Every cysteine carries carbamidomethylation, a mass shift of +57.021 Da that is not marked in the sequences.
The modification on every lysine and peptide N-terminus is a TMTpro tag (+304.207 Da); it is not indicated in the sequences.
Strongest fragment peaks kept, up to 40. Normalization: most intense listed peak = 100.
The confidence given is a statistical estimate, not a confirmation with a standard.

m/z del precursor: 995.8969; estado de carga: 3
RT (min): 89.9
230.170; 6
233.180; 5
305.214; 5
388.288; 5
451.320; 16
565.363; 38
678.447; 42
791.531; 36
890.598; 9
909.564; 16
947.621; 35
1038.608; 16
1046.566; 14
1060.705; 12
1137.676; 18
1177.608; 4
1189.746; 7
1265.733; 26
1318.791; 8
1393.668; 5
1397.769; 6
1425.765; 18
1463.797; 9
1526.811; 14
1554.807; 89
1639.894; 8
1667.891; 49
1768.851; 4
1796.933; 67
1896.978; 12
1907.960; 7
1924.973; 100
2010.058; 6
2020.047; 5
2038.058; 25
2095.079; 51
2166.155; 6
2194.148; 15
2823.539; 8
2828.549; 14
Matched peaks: b8 = 1554.807 | b10 = 1796.933 | b9 = 1667.891 | y3 = 678.447 | y2 = 565.363 | y4 = 791.531 | y6 = 947.621 | b6 = 1265.733 | b7 = 1425.765 | b5 = 1137.676 | y1 = 451.320 | b3 = 909.564 | b4 = 1038.608 | a8 = 1526.811 | y7 = 1060.705 | y5 = 890.598 | a9 = 1639.894 | y9 = 1318.791 | y8 = 1189.746 | b11-H2O = 1907.960 | a7 = 1397.769 | whole tag = 305.214
Peptide call: KGDEVQCEIEELGVIINK - 99%
PTMs: only the fixed ones | Calculated mass: 2984.6674 Da | Intensity explained: 65% | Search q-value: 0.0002 | Protein match: Oxaloacetate tautomerase Fahd2a, mitochondrial (Fahd2a, B2RYW9) | Residues: 294-311 | Taxon: Rattus norvegicus

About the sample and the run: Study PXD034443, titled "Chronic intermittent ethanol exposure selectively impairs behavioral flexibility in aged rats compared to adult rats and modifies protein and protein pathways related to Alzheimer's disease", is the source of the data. The sample under study is from Rattus norvegicus. Sample details: material: hippocampus; time: aged (70 weeks old at start); tmt mix: ethanol gavage and water gavage rats; fraction: 23. The protease used was trypsin. The experiment used Q Exactive HF as its mass spectrometer.